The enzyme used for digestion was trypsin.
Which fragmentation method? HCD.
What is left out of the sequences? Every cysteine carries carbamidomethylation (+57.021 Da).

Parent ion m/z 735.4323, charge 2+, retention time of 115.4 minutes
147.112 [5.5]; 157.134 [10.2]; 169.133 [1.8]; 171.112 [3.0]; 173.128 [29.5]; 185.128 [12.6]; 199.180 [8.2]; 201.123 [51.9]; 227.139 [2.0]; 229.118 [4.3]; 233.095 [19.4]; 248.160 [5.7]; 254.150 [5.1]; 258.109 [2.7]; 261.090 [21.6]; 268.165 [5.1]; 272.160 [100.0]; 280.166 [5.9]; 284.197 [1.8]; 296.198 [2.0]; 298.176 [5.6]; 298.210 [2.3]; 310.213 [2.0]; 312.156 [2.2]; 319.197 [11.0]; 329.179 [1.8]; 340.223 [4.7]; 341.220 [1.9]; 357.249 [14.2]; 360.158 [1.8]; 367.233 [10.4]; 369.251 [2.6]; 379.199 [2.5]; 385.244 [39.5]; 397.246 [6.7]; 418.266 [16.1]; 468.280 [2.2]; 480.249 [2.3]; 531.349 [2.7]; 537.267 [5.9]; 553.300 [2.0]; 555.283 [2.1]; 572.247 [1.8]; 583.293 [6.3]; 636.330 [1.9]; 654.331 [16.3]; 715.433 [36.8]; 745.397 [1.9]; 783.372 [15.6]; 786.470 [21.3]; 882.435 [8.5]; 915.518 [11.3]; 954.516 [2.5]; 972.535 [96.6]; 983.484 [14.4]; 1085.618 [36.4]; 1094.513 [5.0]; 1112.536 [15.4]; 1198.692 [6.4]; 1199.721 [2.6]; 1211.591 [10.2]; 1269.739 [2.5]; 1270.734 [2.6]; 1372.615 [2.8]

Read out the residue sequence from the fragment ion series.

Precursor m/z = 735.4323, charge = 2+, neutral mass = 1468.850 Da.

y series read C-terminus first; origin at water plus a proton (19.018):
y1 147.112: +128.094 = K
y2 248.160: +101.048 = T
y3 319.197: +71.037 = A
y4 418.266: +99.069 = V
y5 531.349: +113.083 = L/I
y7 715.433: +184.084 = a gap, perhaps P + S
y8 786.470: +71.037 = A
y9 915.518: +129.048 = E
y10 972.535: +57.017 = G
y11 1085.618: +113.083 = L/I
y12 1198.692: +113.074 = L/I
y13 1269.739: +71.047 = A
Interval from the last y ion to the full peptide (MH+): 200.12 = a gap, perhaps L/I + S, or T + V

In the b series, reading runs from the N-terminus and begins at a proton (1.007):
b2 201.123: +200.116 = a gap, perhaps L/I + S, or T + V
b3 272.160: +71.037 = A
b4 385.244: +113.084 = L/I

Together the steps give {200.116}ALLGEA{184.084}LVATK, with each open stretch written as its mass. Read L as L or I.

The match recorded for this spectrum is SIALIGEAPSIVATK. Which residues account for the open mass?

200.116 Da is SI, whose residues add up to 200.116.
184.084 Da is PS, whose residues add up to 184.085.
Total: 1468.850 Da calculated, 1468.850 Da from the precursor.

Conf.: 99%
Identified fragments:
272.16 → b3
972.54 → y10
201.12 → b2
385.24 → b4
715.43 → y7
1085.62 → y11
173.13 → a2
786.47 → y8
418.27 → y4
357.25 → a4
185.13 → int(IA)
915.52 → y9
319.20 → y3
367.23 → b4-18
157.13 → int(IA-28)
397.25 → int(PSIV)
1198.69 → y12
280.17 → int(PSI-18)
248.16 → y2
298.18 → int(PSI)
147.11 → y1
254.15 → b3-18
171.11 → int(IG)
258.11 → int(GEA)
531.35 → y5
1270.73 → y13 M+1
1269.74 → y13
954.52 → y10-18
298.21 → int(IAL)
468.28 → int(PSIVA)
284.20 → int(LIG)